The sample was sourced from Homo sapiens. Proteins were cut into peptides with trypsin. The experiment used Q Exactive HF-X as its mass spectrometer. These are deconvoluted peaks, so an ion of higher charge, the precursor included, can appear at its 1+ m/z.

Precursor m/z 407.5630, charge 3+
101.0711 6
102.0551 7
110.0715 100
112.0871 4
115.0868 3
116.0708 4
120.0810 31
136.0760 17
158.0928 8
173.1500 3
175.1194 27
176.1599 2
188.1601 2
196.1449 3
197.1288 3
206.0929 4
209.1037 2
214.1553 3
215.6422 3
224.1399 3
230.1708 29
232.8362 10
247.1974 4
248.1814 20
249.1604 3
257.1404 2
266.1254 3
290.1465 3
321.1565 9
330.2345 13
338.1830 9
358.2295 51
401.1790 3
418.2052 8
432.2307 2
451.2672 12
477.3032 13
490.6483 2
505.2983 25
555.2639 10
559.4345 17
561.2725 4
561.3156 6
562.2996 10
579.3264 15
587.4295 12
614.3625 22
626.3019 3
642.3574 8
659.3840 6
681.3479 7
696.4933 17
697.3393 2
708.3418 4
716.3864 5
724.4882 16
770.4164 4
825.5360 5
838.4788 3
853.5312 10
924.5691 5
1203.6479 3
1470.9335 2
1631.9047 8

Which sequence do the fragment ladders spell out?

The precursor ion (m/z 407.5630, charge 3+) has a neutral mass of 1219.667 Da.

Take water plus a proton (19.018) as the start and read the y series from the C-terminus:
y1 175.1194: +156.1016 = R
y2 338.1830: +163.0636 = Y
y3 451.2672: +113.0842 = L/I
y4 579.3264: +128.0592 = Q
y5 716.3864: +137.0600 = H
Remaining mass between the last y ion and MH+: 504.29 = tentatively F + Q, after taking off the terminal +229.16, order unknown

Beginning at a proton (1.007), read the b ions from the N-terminus:
b1 358.2295: +357.2222 = Q with the terminal +229.16
b2 505.2983: +147.0688 = F
b3 642.3574: +137.0591 = H
b4 770.4164: +128.0590 = Q
MH+ minus water minus the last b ion: 432.25 = a gap (residues unknown)

The matched peptide reads (+229.16)-QFHQLYR and has a calculated mass of 1219.666 Da. The steps do not tell L from I, so the letters chosen there are not shown by the ladders.

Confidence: 0.99
Peak annotations:
101.0711	Q immonium
110.0715	H immonium
112.0871	R-NH3 immonium
120.0810	F immonium
136.0760	Y immonium
158.0928	y1-NH3
175.1194	y1
230.1708	whole tag
266.1254	int. HQ
321.1565	y2-NH3
330.2345	a1
338.1830	y2
358.2295	b1
432.2307	y6(2+)
451.2672	y3
477.3032	a2
505.2983	b2
561.3156	y4-H2O
562.2996	y4-NH3
579.3264	y4
614.3625	a3
642.3574	b3
716.3864	y5
770.4164	b4